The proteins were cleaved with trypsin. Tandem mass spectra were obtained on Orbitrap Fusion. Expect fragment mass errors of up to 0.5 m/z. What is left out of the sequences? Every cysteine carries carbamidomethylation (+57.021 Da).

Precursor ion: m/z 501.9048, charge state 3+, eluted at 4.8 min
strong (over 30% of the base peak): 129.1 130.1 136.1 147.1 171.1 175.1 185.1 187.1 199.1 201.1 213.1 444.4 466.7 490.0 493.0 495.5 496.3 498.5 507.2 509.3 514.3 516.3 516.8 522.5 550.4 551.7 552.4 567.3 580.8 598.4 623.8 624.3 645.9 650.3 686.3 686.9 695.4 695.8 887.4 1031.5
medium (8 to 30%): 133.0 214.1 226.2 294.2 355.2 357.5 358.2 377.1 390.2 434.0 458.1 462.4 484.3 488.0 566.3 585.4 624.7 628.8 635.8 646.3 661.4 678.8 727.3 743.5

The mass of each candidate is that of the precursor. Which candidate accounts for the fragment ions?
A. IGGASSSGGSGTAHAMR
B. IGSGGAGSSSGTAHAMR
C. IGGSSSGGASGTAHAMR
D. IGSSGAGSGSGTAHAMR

D
Matched b and y ions stand at 12 for A, 10 for B, 9 for C and 15 for D.

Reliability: 0.99
Annotated peaks:
171.1: b2
175.1: y1
377.1: y3
444.4: y9^2
488.0: y10^2
514.3: y4
516.3: y11^2
551.7: y12^2
567.3: y5-H2O
585.4: y5
623.8: y14^2
686.3: y6
695.8: y16^2
743.5: y7
887.4: y9
1031.5: y11